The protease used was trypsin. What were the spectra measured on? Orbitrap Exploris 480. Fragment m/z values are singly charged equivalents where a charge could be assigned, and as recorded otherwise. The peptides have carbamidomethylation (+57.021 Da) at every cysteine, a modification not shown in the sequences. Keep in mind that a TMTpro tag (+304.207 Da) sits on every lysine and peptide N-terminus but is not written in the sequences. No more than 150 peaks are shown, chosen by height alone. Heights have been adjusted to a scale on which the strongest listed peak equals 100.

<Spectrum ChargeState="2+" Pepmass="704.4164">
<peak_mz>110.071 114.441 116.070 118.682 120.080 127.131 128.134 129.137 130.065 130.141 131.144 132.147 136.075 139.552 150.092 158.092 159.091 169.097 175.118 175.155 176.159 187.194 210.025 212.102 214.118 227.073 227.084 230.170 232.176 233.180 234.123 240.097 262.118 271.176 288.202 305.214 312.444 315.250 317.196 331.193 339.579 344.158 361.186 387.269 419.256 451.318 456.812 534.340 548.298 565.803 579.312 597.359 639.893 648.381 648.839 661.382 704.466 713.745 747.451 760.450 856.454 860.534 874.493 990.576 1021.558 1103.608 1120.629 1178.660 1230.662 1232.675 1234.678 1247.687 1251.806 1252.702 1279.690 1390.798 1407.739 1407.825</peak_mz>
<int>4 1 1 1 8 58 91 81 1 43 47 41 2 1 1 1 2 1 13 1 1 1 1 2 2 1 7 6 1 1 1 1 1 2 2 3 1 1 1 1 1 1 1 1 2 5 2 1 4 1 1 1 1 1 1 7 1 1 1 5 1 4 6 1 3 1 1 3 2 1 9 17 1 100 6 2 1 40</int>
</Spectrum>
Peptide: NEIVNFVLR - near certain, 99%
Molecular formula: C58[13C]7H107N15[15N]2O17
Bonds covered: 8 of 8
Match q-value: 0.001
Observed mass: 1406.818 Da
Order not fixed by the main ion series: none
Fragment assignments:
120.080: imm(F)
127.131: reporter ion
128.134: reporter ion
129.137: reporter ion
130.141: reporter ion
131.144: reporter ion
132.147: reporter ion
158.092: y1-NH3+
175.118: y1+
271.176: y2-NH3+
288.202: y2+
305.214: tag ion
361.186: internal-VNF
387.269: y3+
419.256: b1+
534.340: y4+
548.298: b2+
648.381: y5+
661.382: b3+
747.451: y6+
760.450: b4+
860.534: y7+
874.493: b5+
1021.558: b6+
1103.608: b7-NH3+
1120.629: b7+
1407.825: precursor+